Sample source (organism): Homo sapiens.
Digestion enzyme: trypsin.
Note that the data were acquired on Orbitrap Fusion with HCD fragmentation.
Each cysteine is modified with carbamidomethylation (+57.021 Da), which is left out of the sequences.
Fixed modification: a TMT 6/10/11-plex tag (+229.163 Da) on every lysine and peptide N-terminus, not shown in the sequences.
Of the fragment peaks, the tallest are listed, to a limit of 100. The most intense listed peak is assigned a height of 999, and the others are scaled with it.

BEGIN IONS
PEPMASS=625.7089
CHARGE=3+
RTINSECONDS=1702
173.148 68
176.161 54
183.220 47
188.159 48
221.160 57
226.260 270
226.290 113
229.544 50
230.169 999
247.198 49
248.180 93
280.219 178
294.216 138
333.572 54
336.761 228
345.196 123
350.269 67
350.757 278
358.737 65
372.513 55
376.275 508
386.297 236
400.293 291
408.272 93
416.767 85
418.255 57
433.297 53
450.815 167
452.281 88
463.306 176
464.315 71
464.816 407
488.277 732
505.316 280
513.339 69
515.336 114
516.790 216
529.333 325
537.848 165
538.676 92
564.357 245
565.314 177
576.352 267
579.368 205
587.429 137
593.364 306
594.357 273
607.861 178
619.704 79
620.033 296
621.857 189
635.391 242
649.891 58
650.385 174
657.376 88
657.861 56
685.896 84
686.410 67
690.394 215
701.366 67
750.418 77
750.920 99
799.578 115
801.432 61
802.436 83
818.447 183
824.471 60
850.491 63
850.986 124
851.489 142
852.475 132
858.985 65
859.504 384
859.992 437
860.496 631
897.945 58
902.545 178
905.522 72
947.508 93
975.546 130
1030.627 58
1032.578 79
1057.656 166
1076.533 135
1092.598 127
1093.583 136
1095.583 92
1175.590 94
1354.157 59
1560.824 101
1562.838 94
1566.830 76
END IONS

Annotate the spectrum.
  230.17 cleaved tag
  294.22 b1 2+
  350.76 b2 2+
  376.28 y1
  400.29 b3 2+
  464.82 b4 2+
  505.32 y2
  529.33 b5 2+
  576.35 y3
  587.43 b1
  593.36 b6 2+
  619.70 precursor-H2O 3+
  620.03 precursor-NH3 3+
  650.39 b7 2+
  685.90 b8 2+
  690.39 y4
  750.42 b9 2+
  750.92 b9 2+ iso1
  799.58 b3
  801.43 y5-NH3
  818.45 y5
  947.51 y6
  1057.66 b5
  1076.53 y7
  1175.59 y8

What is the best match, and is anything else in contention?
KLVEEQNAEK, firm